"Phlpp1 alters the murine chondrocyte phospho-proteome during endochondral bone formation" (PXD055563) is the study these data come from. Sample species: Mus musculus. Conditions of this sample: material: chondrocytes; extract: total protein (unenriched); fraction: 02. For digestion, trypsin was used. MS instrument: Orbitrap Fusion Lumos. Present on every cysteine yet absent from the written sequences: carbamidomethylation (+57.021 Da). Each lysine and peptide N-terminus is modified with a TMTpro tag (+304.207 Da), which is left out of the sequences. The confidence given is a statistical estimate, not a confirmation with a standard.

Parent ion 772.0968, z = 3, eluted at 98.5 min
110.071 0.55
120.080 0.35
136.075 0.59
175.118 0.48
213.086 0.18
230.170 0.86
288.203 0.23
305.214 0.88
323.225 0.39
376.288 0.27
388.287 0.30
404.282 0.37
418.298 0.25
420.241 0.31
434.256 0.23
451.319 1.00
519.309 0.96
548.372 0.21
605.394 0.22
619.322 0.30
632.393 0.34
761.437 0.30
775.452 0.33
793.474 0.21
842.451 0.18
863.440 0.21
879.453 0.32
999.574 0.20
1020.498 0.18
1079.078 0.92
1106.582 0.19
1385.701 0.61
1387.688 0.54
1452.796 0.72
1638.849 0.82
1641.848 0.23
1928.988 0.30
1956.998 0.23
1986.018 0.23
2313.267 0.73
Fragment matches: 305.214 (whole tag), 376.288 (a1), 404.282 (b1), 451.319 (y1), 519.309 (b2), 548.372 (y2), 605.394 (y3), 632.393 (b3), 761.437 (b4), 1452.796 (y11)
Candidate: VDIETPNLEGTLTGPK with a sodium ion in place of a proton (+21.982 Da); the site is not settled
Probability correct: 90%
Neutral mass: 2313.269 Da